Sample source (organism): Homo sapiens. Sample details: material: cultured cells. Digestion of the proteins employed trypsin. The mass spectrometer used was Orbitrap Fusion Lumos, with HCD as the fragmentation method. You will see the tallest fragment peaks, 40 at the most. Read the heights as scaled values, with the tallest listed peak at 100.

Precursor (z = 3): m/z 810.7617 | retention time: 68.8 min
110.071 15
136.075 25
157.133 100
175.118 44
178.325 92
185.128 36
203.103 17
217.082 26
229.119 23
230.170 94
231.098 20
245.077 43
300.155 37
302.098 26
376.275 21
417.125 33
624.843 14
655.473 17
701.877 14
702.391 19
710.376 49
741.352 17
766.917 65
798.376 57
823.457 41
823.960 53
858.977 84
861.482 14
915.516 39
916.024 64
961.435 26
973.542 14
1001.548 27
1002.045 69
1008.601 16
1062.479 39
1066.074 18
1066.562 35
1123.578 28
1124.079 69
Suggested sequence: ALDEGDIALLK[+229.1629]TYGQSTYSR (prob. 0.99)
Modifications: a TMT 6/10/11-plex tag on K11
Mass error: -0.3 ppm
Matched intensity: 77%
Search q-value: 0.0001
Protein: 26S proteasome regulatory subunit 7 (PSMC2, P35998)
Residues: 24-43
Neutral mass: 2429.263 Da
Identified fragments: 136.075 -> Imm-Y, 157.133 -> a2, 175.118 -> y1, 185.128 -> b2, 217.082 -> internal DE-CO, 229.119 -> internal LD, 230.170 -> whole tag, 245.077 -> internal DE, 300.155 -> b3, 302.098 -> internal DEG, 417.125 -> internal DEGD, 655.473 -> internal ALLK[+229.1629], 710.376 -> y10²⁺, 741.352 -> y6, 766.917 -> y11²⁺, 798.376 -> y7, 823.457 -> y12²⁺, 823.960 -> y12²⁺ iso1, 858.977 -> y13²⁺, 915.516 -> y14²⁺, 916.024 -> y14²⁺ iso1, 961.435 -> y8, 1001.548 -> y16²⁺, 1062.479 -> y9, 1066.074 -> y17²⁺, 1123.578 -> y18²⁺, 1124.079 -> y18²⁺ iso1